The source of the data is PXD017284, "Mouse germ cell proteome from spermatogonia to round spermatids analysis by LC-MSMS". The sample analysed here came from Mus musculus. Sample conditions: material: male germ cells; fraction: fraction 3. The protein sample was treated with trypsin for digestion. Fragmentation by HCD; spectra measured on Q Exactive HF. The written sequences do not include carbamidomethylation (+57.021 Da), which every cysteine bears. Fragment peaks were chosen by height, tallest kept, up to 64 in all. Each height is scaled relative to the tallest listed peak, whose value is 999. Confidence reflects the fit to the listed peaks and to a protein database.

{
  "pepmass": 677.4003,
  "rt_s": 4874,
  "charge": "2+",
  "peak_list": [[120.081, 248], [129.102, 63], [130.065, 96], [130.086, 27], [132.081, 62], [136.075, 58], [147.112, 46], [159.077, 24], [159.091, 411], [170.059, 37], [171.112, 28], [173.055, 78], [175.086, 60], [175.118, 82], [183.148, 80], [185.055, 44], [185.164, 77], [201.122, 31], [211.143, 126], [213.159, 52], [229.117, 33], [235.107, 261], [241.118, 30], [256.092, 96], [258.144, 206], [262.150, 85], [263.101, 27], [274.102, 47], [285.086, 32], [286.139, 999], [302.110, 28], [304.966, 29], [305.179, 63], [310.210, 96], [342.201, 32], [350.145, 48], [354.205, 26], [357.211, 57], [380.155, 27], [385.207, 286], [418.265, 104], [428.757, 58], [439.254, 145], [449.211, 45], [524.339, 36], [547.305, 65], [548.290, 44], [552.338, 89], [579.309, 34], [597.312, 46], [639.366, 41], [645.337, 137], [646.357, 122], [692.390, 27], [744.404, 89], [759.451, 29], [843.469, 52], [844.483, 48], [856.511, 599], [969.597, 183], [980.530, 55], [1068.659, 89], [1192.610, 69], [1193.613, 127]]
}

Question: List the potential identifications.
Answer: DGLVIPLVELSAK [99%]

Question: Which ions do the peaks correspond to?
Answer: 129.102 is y_1-H2O+, 130.086 is y_1-NH3+, 147.112 is y_1+, 159.077 is int. SA, 171.112 is int. GL, 173.055 is b_2+, 183.148 is int. IP-CO, 185.164 is int. LV-CO, 201.122 is y_2-NH3+, 211.143 is int. IP, 213.159 is int. LV, 229.117 is int. VE, 258.144 is a_3+, 286.139 is b_3+, 305.179 is y_3+, 310.210 is int. VIP, 342.201 is int. LVE, 357.211 is a_4+, 385.207 is b_4+, 418.265 is y_4+, 428.757 is y_8++, 439.254 is int. PLVE, 547.305 is y_5+, 552.338 is int. PLVEL, 639.366 is int. PLVELS, 759.451 is y_7+, 856.511 is y_8+, 969.597 is y_9+, 1068.659 is y_10+
Probably mixed in: DFWDSAIPDHVVPEMLR, charge 3, m/z 676.33; its peaks: 175.118 is y_1+, 263.101 is b_2+, 645.337 is y_5+, 744.404 is y_6+, 843.469 is y_7+, 980.530 is y_8+, 1192.610 is y_10+